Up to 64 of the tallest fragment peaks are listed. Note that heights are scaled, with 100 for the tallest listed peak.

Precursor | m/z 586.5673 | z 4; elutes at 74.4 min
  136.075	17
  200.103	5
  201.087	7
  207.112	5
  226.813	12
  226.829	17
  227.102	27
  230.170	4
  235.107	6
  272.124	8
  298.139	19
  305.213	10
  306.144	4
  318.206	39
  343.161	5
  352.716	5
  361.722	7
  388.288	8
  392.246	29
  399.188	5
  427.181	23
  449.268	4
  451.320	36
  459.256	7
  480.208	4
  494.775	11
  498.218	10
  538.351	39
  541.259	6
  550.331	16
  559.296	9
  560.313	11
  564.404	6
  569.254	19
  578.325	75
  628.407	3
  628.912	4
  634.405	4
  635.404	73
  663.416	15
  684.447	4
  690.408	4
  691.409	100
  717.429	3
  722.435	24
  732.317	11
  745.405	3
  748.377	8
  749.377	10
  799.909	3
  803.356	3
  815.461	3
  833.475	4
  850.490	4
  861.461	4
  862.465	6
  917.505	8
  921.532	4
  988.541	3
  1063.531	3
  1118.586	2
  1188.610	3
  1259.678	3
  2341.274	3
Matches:
1) [TMTpro]-SWLPEAEAAYAQSPSK[TMTpro], 99%
Mods: a TMTpro tag on the N-terminus and a TMTpro tag on K16 | Molecular formula: C94[13C]14H165N21[15N]4O32 | Calculated monoisotopic mass: 2342.2404 Da | Precursor mass error: -0.1 ppm | Intensity explained: 79% | Bond coverage: 12 of 15 | Protein match: Peptidase M48 domain-containing protein (Bd2068, Q6MLE4) | Protein positions: 255-270
Annotation: 691.409 [b3], 578.325 [b2], 635.404 [y3], 318.206 [y3 2+], 538.351 [y2], 451.320 [y1], 392.246 [b1], 227.102 [int. PE], 722.435 [y4], 427.181 [int. PEAE], 569.254 [int. PEAEAA], 298.139 [int. PEA], 136.075 [imm. Y], 550.331 [a2], 663.416 [a3], 560.313 [b2-H2O], 305.213 [intact tag], 498.218 [int. PEAEA], 272.124 [int. AEA], 917.505 [b5], 201.087 [int. EA], 361.722 [y4 2+], 235.107 [int. AY], 343.161 [int. AEAA], 207.112 [int. AY-CO], 200.103 [int. AQ], 352.716 [y4-H2O 2+], 306.144 [int. AAY], 921.532 [y6], 833.475 [y5-NH3], 850.490 [y5], 988.541 [b6], 1188.610 [b8]

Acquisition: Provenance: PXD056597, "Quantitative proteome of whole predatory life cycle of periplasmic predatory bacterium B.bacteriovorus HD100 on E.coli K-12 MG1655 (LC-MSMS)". This sample is of Bdellovibrio bacteriovorus HD100 origin. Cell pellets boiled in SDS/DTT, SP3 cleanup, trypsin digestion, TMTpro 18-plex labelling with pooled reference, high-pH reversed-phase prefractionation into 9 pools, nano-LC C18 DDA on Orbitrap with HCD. Sample conditions: strain: HD100 and K-12 MG1655; material: cell pellet; genotype: wild type; medium: Ca/HEPES buffer. Digest: trypsin. Analysis was carried out on Orbitrap Fusion Lumos.